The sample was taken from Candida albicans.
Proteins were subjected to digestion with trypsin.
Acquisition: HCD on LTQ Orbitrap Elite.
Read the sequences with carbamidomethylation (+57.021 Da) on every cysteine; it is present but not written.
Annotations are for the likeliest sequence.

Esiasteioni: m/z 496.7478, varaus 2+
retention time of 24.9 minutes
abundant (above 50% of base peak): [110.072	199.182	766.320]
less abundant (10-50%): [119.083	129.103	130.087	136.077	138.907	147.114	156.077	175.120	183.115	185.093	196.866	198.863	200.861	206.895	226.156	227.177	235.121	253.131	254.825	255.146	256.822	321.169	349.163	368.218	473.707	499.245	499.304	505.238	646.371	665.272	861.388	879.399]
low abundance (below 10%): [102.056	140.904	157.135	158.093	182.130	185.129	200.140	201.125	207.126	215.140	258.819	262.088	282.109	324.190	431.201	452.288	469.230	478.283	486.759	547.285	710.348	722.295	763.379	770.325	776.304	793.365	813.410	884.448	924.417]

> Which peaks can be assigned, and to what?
[(175.120, "y_1"), (505.238, "y_4"), (665.272, "y_5"), (766.320, "y_6"), (879.399, "y_7"), (227.177, "b_2"), (158.093, "y_1-NH3"), (861.388, "y_7-H2O"), (431.201, "y_7-H2O^2"), (199.182, "a_2")]

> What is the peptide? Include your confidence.
ILTCSQDR (0.99)

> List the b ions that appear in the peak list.
b2.